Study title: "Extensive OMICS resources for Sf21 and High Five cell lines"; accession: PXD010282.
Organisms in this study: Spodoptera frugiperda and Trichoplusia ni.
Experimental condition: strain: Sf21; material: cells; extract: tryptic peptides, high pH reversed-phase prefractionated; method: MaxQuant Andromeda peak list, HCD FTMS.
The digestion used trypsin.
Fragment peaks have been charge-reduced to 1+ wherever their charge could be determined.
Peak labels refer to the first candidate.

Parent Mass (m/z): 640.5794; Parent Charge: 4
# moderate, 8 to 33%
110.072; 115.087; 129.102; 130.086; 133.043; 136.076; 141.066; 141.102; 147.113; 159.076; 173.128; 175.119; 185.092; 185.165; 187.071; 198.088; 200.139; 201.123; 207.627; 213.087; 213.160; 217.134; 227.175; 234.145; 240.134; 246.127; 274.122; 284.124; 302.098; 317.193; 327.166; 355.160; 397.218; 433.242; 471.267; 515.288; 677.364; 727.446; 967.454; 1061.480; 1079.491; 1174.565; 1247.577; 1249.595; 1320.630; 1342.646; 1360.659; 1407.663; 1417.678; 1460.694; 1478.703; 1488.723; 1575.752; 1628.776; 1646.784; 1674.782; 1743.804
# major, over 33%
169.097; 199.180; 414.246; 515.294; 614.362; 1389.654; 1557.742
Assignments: y1 175.119; y3 317.193; y4 414.246; y4 2+ 207.627; y5 515.294; y6 614.362; y7 727.446; b2 187.071; b3 284.124; b4 355.160; b17 1674.782; y4-NH3 397.218; b18-H2O 1743.804; a2 159.076; a4 327.166; a17 1646.784; internal PAA 240.134; imm(H) 110.072
Call: ADPAPFSEHVHASSLGASAIVTPAAR, 90%
Molecular formula: C112H175N33O36 | Error: +0.3 ppm | Explained intensity: 41% | Bonds covered: 10 of 25 | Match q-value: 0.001 | Precursor neutral mass: 2558.288 Da